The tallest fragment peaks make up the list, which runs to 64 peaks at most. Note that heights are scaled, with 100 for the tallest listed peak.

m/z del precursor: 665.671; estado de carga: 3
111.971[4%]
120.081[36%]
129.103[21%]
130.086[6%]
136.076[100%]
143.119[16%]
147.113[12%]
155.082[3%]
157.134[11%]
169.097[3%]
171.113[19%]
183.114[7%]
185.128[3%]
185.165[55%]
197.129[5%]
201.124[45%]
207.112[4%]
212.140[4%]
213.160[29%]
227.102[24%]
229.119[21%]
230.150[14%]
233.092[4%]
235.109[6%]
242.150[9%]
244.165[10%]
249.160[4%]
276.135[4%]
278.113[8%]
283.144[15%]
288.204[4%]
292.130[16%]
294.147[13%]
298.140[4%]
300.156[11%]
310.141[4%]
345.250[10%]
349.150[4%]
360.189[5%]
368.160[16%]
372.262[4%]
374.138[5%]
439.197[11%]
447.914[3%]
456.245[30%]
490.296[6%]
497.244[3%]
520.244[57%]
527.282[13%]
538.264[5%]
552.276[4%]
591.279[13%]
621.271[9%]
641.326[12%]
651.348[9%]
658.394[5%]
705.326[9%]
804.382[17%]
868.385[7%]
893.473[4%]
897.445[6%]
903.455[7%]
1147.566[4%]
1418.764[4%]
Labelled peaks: 120.08: immonium F, 129.10: y1-H2O, 130.09: y1-NH3, 136.08: immonium Y, 147.11: y1, 169.10: int(AP), 183.11: int(TV-H2O), 185.17: a2, 201.12: int(TV), 207.11: int(AY-CO), 213.16: b2, 227.10: int(PE), 230.15: y2-CH4SO, 235.11: int(AY), 276.14: y2-H2O, 278.11: int(YN), 292.13: int(YGA), 294.15: y2, 298.14: int(APE), 349.15: int(YNA), 368.16: int(FYG), 374.14: int(PEM[+15.9949]), 439.20: int(FYGA), 456.25: y4-CH4SO, 520.24: y4, 527.28: y5-CH4SO, 591.28: y5, 641.33: y6-CH4SO, 651.35: b6, 705.33: y6, 804.38: y7-CH4SO, 868.39: y7, 903.46: y8-CH4SO
Proposed peptide: IVFYGAYITVYNAPEM[+15.9949]K - high
PTMs: oxidation on M16 | Theoretical neutral mass: 1993.9859 Da | Explained intensity: 74% | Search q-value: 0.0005 | From protein: Major outer sheath protein (TPE_2758, S5ZXI9) | Location: 103-119 | Measured neutral mass: 1993.991 Da | Stretches of unproven order: I1-V2, F3-A6, Y7-V10, P14-E15

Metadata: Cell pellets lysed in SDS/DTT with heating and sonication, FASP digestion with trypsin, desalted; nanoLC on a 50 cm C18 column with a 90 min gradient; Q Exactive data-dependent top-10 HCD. Recorded for this sample: organism: Treponema pedis; material: cell pellet. The proteins underwent trypsin digestion. MS used: Q Exactive.